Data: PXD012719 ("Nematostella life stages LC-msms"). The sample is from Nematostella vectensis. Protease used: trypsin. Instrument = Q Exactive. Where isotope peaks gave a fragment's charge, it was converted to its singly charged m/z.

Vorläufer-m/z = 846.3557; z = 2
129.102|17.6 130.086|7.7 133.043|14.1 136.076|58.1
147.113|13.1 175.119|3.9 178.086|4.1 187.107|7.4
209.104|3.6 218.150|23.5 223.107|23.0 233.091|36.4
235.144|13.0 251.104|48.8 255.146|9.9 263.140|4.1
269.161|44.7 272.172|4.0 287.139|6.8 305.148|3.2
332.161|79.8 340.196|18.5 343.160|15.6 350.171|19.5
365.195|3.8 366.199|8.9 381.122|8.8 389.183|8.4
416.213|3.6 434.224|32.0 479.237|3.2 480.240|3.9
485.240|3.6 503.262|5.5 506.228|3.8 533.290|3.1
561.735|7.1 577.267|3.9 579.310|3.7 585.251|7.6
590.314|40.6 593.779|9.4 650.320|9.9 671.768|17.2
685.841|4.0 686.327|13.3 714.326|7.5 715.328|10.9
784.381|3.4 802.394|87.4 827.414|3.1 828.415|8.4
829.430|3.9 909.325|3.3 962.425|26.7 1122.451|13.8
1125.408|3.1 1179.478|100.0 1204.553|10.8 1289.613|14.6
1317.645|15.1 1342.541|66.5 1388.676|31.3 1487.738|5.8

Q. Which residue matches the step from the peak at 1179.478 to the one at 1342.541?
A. Delta = 163.063; match: tyrosine (Y) (residue mass 163.063).

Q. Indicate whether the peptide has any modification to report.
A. Yes. Modification(s): carbamidomethylation on C6 and carbamidomethylation on C7.

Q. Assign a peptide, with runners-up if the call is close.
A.
- YSVYGC[Carbamidomethyl]C[Carbamidomethyl]PDGVTDAK	near certain, 99%

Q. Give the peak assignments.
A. 129.10 = y1-H2O, 130.09 = y1-NH3, 133.04 = C(cam) immonium, 136.08 = Y immonium, 147.11 = y1, 187.11 = int SV, 218.15 = y2, 223.11 = a2, 233.09 = b2-H2O, 235.14 = int VY-CO, 251.10 = b2, 263.14 = int VY, 332.16 = b3-H2O, 350.17 = b3, 381.12 = int YGC[Carbamidomethyl], 416.21 = y4-H2O, 434.22 = y4, 533.29 = y5, 561.74 = y10^2, 585.25 = int PDGVTD, 590.31 = y6, 671.77 = y12^2, 784.38 = y8-H2O, 802.39 = y8, 962.43 = y9, 1122.45 = y10, 1179.48 = y11, 1342.54 = y12

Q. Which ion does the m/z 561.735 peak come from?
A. m/z: 561.735 | Ion: y10^2 | Description: the last 10 residues (CCPDGVTDAK), charge 2+

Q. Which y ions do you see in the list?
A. y1, y2, y4, y5, y6, y8, y9, y10, y11 and y12.

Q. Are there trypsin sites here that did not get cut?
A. None were missed.

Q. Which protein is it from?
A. ShKT domain-containing protein (NEMVEDRAFT_v1g201437, A7RSF6), residues 32 to 46.